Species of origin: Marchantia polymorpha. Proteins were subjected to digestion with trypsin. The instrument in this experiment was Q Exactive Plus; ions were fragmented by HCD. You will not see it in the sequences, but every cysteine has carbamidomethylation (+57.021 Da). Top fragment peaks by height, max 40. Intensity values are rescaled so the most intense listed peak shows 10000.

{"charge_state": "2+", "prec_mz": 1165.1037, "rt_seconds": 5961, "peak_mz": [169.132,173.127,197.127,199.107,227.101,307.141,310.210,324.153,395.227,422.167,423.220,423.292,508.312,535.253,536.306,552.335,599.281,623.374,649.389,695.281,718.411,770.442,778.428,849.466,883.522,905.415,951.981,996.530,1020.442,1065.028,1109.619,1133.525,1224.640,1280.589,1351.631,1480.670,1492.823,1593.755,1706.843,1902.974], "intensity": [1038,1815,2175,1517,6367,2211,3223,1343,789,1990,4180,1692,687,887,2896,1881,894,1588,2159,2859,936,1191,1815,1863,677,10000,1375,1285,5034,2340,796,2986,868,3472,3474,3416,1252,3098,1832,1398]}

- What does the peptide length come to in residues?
  The peptide is 20 residues long.

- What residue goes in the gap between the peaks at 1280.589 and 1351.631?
  Difference 71.042, in line with alanine (A) (residue mass 71.037).

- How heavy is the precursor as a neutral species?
  Applying (m/z − 1.00728) × 2 yields 2328.193 Da.

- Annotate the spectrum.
  169.13	internal PV-28
173.13	a2
197.13	internal PV
199.11	internal PE-28
227.10	internal PE
307.14	y2
310.21	internal PVL
324.15	internal PEP
422.17	y3
423.22	internal PEPV
423.29	internal PVLL
535.25	y4
536.31	internal PEPVL
552.34	internal PVLLE
599.28	internal PICID
623.37	internal PVLLEA
649.39	internal PEPVLL
695.28	y5
718.41	b7-18
905.42	y7
951.98	y16^2
1020.44	y8
1065.03	y18^2
1133.53	y9
1280.59	y10
1351.63	y11
1480.67	y12
1593.76	y13
1706.84	y14
1902.97	y16

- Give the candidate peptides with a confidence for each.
  SIPEPVLLEAFIDPICIDCK (90%)

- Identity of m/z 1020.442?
  m/z 1020.442 is labelled y8, which refers to the last 8 residues (DPICIDCK), charge 1+.

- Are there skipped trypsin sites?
  There are none.